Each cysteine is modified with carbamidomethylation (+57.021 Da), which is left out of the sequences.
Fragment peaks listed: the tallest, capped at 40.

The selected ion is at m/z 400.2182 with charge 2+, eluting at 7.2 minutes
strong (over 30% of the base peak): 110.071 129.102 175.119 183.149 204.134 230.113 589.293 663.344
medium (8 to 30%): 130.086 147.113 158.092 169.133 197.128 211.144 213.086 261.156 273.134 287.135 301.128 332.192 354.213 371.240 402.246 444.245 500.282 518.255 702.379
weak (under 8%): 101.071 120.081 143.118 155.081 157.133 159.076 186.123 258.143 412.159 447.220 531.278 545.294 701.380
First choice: PIAADAGGK
P(correct): 99%
Monoisotopic mass: 798.4236 Da; Mass error: -2.1 ppm; Cleavages seen: 8 of 8; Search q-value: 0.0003; Measured neutral mass: 798.422 Da; Order not shown by the fragments: none
Fragment annotation: a2 at 183.149, y7 at 589.293, y1-H2O at 129.102, y2 at 204.134, y4 at 332.192, y8 at 702.379, y1 at 147.113, b2 at 211.144, y1-NH3 at 130.086, y3 at 261.156, y6 at 518.255, y5 at 447.220, y2-H2O at 186.123

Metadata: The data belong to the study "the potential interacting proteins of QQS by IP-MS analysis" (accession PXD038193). Organism: Arabidopsis thaliana. Conditions of this sample: material: anthers; time: flower stage 12-15; genotype: wild type; extract: anti-FLAG immunoprecipitation. The peptides come from proteins digested with trypsin. Precursors were fragmented using HCD; instrument: LTQ.